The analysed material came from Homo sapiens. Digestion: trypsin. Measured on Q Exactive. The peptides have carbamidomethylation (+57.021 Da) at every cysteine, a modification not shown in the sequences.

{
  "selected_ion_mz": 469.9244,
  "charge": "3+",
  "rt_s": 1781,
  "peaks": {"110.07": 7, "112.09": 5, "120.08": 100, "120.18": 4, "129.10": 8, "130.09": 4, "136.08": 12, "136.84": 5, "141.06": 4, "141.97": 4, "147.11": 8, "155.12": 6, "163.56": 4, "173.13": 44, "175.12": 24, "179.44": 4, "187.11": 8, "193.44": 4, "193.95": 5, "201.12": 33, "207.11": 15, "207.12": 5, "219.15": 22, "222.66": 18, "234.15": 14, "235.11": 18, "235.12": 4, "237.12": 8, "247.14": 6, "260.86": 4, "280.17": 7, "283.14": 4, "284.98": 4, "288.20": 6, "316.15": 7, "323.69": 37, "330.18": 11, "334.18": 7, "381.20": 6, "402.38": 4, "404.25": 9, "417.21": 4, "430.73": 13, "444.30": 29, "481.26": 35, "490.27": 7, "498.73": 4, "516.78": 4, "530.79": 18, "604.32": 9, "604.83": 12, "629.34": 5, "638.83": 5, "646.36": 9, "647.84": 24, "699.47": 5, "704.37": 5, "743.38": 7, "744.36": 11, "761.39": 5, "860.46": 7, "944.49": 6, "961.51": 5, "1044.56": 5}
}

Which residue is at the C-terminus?
R (arginine).

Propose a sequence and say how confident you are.
- LSFVTVDSN[Deamidated]LRR	confident

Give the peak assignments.
112.09,imm R-NH3
120.08,imm F
173.13,a2
175.12,y1
201.12,b2
207.11,SF-CO internal
219.15,FV-CO internal
222.66,y3²⁺
235.11,SF internal
247.14,FV internal
280.17,y4²⁺
316.15,TVD internal
323.69,y5²⁺
330.18,b3-H2O
334.18,SFV internal
381.20,y6²⁺
430.73,y7²⁺
444.30,y3
481.26,y8²⁺
530.79,y9²⁺
604.32,y10²⁺
604.83,y10²⁺+i
629.34,y5-NH3
638.83,y11-H2O²⁺
646.36,y5
647.84,y11²⁺
743.38,y6-H2O
744.36,y6-NH3
761.39,y6
860.46,y7
961.51,y8

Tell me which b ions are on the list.
b2.